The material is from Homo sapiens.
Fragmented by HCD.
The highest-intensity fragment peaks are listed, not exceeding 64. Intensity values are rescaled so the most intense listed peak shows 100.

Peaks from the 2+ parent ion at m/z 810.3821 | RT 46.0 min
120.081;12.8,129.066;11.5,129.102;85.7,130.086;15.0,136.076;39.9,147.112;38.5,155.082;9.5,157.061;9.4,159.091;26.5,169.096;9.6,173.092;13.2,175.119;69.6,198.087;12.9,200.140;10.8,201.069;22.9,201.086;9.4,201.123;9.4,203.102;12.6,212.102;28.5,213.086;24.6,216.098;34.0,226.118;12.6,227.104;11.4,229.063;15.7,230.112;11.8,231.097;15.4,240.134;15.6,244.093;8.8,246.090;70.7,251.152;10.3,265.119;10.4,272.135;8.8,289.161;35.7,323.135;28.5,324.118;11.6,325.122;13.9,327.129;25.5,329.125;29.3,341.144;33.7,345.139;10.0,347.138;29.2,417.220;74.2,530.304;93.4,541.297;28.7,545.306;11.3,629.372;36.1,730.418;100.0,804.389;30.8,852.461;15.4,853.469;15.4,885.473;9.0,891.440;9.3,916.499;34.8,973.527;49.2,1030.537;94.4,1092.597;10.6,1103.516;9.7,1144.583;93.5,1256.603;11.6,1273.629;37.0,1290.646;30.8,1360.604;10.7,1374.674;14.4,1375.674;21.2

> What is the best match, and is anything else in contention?
MNTENGGWTVIQNR
Match confidence: 99%

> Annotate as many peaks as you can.
| m/z | ion |
|---|---|
| 159.091 | Imm-W |
| 175.119 | y(1) |
| 198.087 | NT-H2O internal |
| 201.123 | TV internal |
| 203.102 | TE-CO internal |
| 213.086 | TE-H2O internal |
| 216.098 | NT internal |
| 229.063 | b(2)-NH3 |
| 231.097 | TE internal |
| 244.093 | EN internal |
| 246.090 | b(2) |
| 272.135 | y(2)-NH3 |
| 289.161 | y(2) |
| 327.129 | NTE-H2O internal |
| 329.125 | b(3)-H2O |
| 345.139 | NTE internal |
| 347.138 | b(3) |
| 417.220 | y(3) |
| 530.304 | y(4) |
| 629.372 | y(5) |
| 730.418 | y(6) |
| 916.499 | y(7) |
| 973.527 | y(8) |
| 1030.537 | y(9) |
| 1144.583 | y(10) |
| 1256.603 | y(11)-NH3 |
| 1273.629 | y(11) |
| 1374.674 | y(12) |
| 1375.674 | y(12) isotope |

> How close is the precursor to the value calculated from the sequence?
The theoretical m/z is 810.3834, which gives an error of -1.6 ppm.